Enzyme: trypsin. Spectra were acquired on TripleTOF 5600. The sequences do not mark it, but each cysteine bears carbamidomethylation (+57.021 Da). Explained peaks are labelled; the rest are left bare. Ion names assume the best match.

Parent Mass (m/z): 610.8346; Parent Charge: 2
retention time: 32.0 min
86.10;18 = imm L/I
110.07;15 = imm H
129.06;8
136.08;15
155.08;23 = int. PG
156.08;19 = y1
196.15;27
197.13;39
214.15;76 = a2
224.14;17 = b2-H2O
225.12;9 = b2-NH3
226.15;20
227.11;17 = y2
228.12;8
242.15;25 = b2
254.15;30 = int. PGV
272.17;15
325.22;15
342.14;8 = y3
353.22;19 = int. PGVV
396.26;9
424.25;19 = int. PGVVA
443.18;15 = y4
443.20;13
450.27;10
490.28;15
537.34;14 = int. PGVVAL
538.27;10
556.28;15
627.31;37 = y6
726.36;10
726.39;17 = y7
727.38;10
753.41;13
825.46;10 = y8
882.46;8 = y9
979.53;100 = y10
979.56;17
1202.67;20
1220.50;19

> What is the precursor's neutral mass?
Using (m/z − 1.00728) × 2, the mass is 1219.655 Da.

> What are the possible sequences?
QLPGVVALTDAH (near certain)

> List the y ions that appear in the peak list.
y1, y2, y3, y4, y6, y7, y8, y9 and y10.

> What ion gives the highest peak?
The ion at m/z 979.53 is y10, corresponding to the last 10 residues (PGVVALTDAH), charge 1+.

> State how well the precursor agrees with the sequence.
-1.2 ppm, based on a calculated m/z of 610.8353.